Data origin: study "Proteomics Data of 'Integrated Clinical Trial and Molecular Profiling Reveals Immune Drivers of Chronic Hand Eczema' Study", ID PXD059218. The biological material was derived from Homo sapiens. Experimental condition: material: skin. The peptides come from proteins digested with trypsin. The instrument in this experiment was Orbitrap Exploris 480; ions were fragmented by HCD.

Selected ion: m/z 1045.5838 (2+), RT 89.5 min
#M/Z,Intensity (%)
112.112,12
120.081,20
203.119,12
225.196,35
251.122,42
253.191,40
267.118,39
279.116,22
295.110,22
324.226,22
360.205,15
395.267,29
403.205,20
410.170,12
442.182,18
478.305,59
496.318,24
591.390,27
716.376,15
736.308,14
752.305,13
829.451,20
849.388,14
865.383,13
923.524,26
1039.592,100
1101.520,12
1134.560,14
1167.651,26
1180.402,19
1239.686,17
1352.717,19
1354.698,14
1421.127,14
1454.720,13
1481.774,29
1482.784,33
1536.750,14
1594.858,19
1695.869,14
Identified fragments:
* 360.205 = y3
* 716.376 = y6
* 829.451 = y7
* 1039.592 = y9
* 1167.651 = y10
* 1352.717 = y12
* 1481.774 = y13
* 1594.858 = y14
* 1695.869 = y15
* 253.191 = b2
* 324.226 = b3
* 395.267 = b4
* 496.318 = b5
* 923.524 = b9
* 478.305 = b5-H2O
* 591.390 = b6-H2O
* 112.112 = a1
* 225.196 = a2
* 1482.784 = y13 M+1
Best candidate: [Delta:H(2)C(2)]-IIAATIENAQPILQIDNAR
ID confidence: high, 90%
Runners-up: none close
Calculated monoisotopic mass: 2089.1532 Da | Precursor error: -0.1 ppm | Share of listed intensity explained: 60% | Backbone bonds with an ion: 11 of 18 | Organism: Homo sapiens | Neutral mass: 2089.153 Da